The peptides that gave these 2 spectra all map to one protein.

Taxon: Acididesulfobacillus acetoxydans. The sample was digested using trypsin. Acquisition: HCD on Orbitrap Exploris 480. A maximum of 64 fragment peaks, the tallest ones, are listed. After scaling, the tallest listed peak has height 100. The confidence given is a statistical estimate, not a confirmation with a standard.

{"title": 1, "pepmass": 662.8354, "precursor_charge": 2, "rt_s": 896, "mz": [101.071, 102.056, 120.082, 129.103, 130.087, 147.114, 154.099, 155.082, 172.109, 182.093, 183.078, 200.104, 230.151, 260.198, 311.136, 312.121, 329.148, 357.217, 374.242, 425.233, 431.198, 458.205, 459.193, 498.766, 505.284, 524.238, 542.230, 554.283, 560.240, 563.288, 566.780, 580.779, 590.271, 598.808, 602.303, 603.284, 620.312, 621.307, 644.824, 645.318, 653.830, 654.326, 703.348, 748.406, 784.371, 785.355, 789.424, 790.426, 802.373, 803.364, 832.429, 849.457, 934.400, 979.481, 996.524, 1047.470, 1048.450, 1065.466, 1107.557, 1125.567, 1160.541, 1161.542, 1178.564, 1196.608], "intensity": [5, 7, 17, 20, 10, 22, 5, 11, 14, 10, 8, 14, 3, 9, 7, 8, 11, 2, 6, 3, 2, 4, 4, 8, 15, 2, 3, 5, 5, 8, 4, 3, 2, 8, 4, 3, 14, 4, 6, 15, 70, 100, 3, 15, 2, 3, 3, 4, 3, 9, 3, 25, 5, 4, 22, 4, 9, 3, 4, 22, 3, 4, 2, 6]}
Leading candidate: QAEFTKDMNLK (prob. 0.99)
Assignments:
precursor-NH3^2: 654.326
precursor-H2O^2: 653.830
y7: 849.457
y1: 147.114
y9: 1125.567
y8: 996.524
y1-H2O: 129.103
immonium F: 120.082
y6: 748.406
y4: 505.284
y5: 620.312
b2: 200.104
a2: 172.109
b3: 329.148
y1-NH3: 130.087
b2-H2O: 182.093
b7-NH3: 803.364
b9-NH3: 1048.450
y2: 260.198
b3-NH3: 312.121
y10^2: 598.808
b2-NH3: 183.078
y9^2: 563.288
y8^2: 498.766
b3-H2O: 311.136
immonium E: 102.056
y3: 374.242
y10: 1196.608
a1: 101.071
b8-NH3: 934.400
b5-NH3: 560.240
y9-H2O^2: 554.283
b4-H2O: 458.205
y9-H2O: 1107.557
y5-H2O: 602.303
b10-NH3: 1161.542
b9-H2O: 1047.470
b4-NH3: 459.193
b10-H2O: 1160.541
b7-H2O: 802.373
TK internal: 230.151
b9: 1065.466
y5-NH3: 603.284
b10-H2O^2: 580.779
y7^2: 425.233
y7-NH3: 832.429
y3-NH3: 357.217
b9-H2O^2: 524.238
b10: 1178.564

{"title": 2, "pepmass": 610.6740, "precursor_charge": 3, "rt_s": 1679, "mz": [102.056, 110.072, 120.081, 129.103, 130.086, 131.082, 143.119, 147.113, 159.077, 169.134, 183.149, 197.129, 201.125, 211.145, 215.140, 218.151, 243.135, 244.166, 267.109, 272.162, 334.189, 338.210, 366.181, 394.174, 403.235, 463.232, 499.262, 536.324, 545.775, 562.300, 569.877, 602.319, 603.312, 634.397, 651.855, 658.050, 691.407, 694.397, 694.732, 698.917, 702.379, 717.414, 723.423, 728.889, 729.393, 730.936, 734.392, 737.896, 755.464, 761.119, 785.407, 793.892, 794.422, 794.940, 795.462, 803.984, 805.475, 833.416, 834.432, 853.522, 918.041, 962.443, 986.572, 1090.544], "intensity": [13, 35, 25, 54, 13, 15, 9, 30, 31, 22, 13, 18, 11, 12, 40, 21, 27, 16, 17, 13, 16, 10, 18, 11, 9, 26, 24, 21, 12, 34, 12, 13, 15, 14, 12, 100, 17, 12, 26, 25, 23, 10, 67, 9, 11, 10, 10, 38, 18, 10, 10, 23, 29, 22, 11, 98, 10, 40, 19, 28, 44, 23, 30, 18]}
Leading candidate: ELIATVLKETEAEQQK (prob. 0.99)
Assignments:
y1-H2O: 129.103
a2: 215.140
y7: 833.416
y13^2: 737.896
y1: 147.113
b2: 243.135
y8: 962.443
y12^2: 702.379
y9: 1090.544
y5: 603.312
a1: 102.056
ATV internal: 272.162
y10^2: 602.319
y1-NH3: 130.086
y9^2: 545.775
y11^2: 651.855
y13-NH3^2: 729.393
b3-H2O: 338.210
y3: 403.235
y13-H2O^2: 728.889

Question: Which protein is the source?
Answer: Flotillin, C-terminal domain protein (DEACI_0823, A0A8S0WWC2).

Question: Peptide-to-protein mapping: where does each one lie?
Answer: QAEFTKDMNLK (244-254), ELIATVLKETEAEQQK (313-328).

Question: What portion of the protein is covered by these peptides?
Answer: Of the 504 residues in the protein, the peptides cover 27, or 5%.